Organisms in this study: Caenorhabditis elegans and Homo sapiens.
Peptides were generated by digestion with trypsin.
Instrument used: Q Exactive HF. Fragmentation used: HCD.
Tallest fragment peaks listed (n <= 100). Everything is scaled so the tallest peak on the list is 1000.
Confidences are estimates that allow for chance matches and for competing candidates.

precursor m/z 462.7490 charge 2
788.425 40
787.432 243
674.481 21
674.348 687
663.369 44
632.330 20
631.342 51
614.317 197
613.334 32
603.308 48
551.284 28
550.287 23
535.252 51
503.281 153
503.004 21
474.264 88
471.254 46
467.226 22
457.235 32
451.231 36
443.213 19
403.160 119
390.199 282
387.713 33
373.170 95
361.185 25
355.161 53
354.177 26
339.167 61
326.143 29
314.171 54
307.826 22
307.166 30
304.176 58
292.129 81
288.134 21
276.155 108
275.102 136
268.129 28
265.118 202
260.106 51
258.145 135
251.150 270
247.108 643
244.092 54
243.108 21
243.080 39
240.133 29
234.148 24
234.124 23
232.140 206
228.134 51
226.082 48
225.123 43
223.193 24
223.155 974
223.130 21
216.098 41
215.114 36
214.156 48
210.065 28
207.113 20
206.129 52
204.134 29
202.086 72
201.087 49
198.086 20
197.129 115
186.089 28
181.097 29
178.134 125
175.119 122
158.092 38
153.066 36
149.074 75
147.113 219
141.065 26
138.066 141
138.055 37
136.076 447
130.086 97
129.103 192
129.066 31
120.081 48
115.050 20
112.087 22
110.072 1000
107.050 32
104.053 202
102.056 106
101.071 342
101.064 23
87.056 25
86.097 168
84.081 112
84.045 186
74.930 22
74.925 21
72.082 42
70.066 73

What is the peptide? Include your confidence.
- HIAELEGR	0.99

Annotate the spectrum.
  84.045 Imm-E-H2O
  86.097 Imm-L/I
  102.056 Imm-E
  110.072 Imm-H
  112.087 Imm-R-NH3
  158.092 y1-NH3
  175.119 y1
  215.114 y2-NH3
  223.155 a2
  232.140 y2
  251.150 b2
  304.176 b3-H2O
  314.171 internal-IAE
  361.185 y3
  443.213 internal-AELE
  451.231 b4
  457.235 y4-NH3
  474.264 y4
  603.308 y5
  674.348 y6
  787.432 y7

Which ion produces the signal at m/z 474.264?
m/z 474.264 = y4; the last 4 residues (LEGR), charge 1+.

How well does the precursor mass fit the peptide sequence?
+1.0 ppm, based on a calculated m/z of 462.7485.